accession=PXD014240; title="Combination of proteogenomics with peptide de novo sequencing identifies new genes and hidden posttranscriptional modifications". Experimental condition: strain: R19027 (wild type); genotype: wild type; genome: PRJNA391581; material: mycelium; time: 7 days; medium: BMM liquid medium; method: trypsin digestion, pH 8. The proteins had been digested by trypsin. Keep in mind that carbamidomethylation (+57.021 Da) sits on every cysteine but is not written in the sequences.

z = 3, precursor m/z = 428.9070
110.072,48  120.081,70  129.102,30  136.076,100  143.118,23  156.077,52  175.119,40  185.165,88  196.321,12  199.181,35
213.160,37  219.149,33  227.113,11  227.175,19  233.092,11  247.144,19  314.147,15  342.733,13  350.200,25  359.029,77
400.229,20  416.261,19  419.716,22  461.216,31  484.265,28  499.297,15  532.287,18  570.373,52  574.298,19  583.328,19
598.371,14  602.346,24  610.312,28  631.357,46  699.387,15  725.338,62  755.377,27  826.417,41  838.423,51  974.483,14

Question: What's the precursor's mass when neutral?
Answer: The m/z less the proton mass (1.00728), all multiplied by 3, is 1283.699 Da.

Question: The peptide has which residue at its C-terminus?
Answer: Arginine (R).

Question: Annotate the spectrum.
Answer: 185.165 -> a2+, 120.081 -> F immonium, 110.072 -> H immonium, 826.417 -> y8+, 175.119 -> y1+, 213.160 -> b2+, 484.265 -> y4+, 755.377 -> y7+, 583.328 -> y5+

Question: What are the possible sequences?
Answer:
#1 VIVFAGDVATHR (prob. 99%)

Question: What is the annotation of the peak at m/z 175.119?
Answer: The m/z 175.119 peak is y1+, meaning the last residue (R), charge 1+.